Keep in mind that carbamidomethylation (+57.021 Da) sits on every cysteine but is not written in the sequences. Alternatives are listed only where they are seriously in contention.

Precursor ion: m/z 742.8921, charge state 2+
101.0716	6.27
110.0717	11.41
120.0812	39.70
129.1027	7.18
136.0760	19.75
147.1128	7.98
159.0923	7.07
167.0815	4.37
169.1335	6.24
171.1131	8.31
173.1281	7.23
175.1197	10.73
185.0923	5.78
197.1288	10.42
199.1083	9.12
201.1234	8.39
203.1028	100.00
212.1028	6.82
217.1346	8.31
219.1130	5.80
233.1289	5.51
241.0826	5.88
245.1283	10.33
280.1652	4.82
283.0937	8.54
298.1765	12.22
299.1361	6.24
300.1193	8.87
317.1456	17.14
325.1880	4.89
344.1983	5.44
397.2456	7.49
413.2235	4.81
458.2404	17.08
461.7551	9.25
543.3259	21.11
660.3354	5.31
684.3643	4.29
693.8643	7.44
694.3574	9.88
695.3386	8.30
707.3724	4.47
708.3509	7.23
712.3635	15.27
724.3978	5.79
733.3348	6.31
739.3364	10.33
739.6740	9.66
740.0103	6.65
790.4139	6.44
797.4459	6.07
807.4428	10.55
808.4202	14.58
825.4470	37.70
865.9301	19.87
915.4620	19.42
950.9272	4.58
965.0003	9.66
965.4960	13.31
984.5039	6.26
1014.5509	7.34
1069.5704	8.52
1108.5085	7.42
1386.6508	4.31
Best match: TPINTGGALPFVNPS
Posterior probability: 0.90
Other possibilities: none
Chemical formula: C67H105N17O21; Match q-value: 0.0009; Measured neutral mass: 1483.770 Da; Residues whose order the peaks leave open: T1-P2, I3-A8, P10-F11, P14-S15
Annotation: Imm-F 120.0812 | a2 171.1131 | y2-H2O 185.0923 | b2 199.1083 | y2 203.1028 | int(NP) 212.1028 | int(PF-CO) 217.1346 | int(PF) 245.1283 | y3-H2O 299.1361 | y3-NH3 300.1193 | y3 317.1456 | int(PIN) 325.1880 | int(PFV) 344.1983 | int(PFVN) 458.2404 | y6 660.3354 | a8 684.3643 | b8-H2O 694.3574 | b8-NH3 695.3386 | b8 712.3635 | b9-H2O 807.4428 | b9-NH3 808.4202 | b9 825.4470 | b11 1069.5704

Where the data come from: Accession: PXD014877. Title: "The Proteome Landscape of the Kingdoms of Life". Sample details: organism: Gallus gallus; fraction: high-pH fraction 7. Digest: trypsin. Fragment spectra were generated by HCD and measured on Q Exactive.